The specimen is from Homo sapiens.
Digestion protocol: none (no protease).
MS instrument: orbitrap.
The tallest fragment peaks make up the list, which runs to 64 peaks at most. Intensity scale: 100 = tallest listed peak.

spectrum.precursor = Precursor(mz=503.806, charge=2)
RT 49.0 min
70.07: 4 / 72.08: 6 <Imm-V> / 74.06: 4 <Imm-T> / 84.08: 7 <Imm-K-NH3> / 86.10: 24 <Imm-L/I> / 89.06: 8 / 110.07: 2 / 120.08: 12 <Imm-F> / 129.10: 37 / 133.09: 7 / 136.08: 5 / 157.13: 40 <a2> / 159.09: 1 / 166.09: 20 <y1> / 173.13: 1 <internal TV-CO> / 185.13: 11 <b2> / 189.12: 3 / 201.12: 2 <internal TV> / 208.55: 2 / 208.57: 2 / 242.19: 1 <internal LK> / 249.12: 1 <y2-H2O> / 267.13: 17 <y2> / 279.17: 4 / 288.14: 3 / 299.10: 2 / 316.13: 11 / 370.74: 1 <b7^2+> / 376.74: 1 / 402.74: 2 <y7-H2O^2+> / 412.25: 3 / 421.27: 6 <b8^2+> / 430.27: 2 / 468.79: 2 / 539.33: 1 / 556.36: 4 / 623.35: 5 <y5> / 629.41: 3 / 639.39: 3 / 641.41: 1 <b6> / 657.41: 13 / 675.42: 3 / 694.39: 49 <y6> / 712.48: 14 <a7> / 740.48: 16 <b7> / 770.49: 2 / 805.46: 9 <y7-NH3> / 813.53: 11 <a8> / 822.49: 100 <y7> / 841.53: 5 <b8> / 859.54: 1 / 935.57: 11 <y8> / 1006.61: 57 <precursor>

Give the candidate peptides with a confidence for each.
{"ALKARTVTF": "very high"}

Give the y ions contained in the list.
y1, y2, y5, y6, y7 and y8.

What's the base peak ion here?
The ion observed at m/z 822.49 is y7. It represents the last 7 residues (KARTVTF), charge 1+.